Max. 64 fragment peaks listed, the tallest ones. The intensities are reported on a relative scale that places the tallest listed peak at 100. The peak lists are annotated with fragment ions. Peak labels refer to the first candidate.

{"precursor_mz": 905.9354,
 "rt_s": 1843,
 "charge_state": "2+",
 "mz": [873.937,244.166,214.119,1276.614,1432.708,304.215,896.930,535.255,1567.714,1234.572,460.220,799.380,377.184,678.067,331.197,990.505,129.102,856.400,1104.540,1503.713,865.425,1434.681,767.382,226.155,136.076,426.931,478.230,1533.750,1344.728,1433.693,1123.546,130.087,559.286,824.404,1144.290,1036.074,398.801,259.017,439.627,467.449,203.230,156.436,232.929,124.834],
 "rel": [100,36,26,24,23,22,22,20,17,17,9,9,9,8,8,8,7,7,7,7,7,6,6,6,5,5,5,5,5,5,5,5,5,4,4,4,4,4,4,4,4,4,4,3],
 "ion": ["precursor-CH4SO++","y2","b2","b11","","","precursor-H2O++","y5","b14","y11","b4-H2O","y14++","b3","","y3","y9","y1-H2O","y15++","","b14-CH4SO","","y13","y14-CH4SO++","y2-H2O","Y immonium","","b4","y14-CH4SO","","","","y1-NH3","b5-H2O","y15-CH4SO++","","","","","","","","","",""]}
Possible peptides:
* VNYTVEDIRADGM[+15.9949]SPK (95%)
PTMs: oxidation on M13
Chemical formula: C76H123N21O28S
Theoretical neutral mass: 1809.8567 Da
Matched intensity: 75%
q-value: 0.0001
Order not fixed by the main ion series: E6-D7, I8-D11, G12-M13, P15-K16

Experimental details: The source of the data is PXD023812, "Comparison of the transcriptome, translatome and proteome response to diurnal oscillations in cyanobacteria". The sample material stems from Synechocystis sp. PCC 6803 substr. GT-I. Recorded for this sample: strain: PCC 6803 substrain GT-I; material: cells; medium: BG-11; setting: turbidostat photobioreactor, artificial day-night light regime, 7% CO2. Digestion was done with trypsin. The fragmentation method was HCD, and the measurements were made on Q Exactive HF.